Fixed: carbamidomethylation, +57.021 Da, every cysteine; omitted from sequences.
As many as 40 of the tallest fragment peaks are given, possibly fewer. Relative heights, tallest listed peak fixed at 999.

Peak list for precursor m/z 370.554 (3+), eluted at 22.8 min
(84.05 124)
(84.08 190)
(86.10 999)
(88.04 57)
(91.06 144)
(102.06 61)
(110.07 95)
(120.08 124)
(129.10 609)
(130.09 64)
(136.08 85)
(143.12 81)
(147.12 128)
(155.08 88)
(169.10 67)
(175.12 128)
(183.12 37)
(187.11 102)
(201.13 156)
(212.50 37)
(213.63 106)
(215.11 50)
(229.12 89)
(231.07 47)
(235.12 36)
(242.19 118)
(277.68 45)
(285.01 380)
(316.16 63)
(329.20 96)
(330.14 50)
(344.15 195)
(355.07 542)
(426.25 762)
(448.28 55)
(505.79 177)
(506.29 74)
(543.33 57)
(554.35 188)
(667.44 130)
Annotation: 175.12 (y1 +R) | 329.20 (y3 +PG) | 426.25 (y4 +P) | 213.63 (y4^2) | 554.35 (y5 +K) | 277.68 (y5^2) | 667.44 (y6 +L) | 448.28 (y8^2 +DI) | 505.79 (y9^2 +D) | 215.11 (b2 +VD) | 330.14 (b3 +D) | 187.11 (a2) | 155.08 (int(PG)) | 201.13 (int(DI-CO)) | 229.12 (int(DI)) | 231.07 (int(DD)) | 242.19 (int(LK)) | 344.15 (int(DDI)) | 84.08 (immonium K-NH3) | 86.10 (immonium L/I) | 88.04 (immonium D)
Likeliest peptide: VDDILKPPGR (confidence 99%)
Calculated monoisotopic mass: 1108.6241 Da
Matched intensity: 58%
Cleavages seen: 8 of 9
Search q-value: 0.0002
Protein: YLP motif-containing protein 1 (YLPM1, P49750)
Location: 1819-1828
Taxon: Homo sapiens

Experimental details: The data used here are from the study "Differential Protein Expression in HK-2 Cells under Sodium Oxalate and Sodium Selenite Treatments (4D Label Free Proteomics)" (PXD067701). The material is from Homo sapiens. The sample: strain: HK-2; material: cells; treatment: sodium oxalate. Enzyme used for proteolysis: trypsin. Tandem mass spectra were obtained on Q Exactive by means of HCD fragmentation.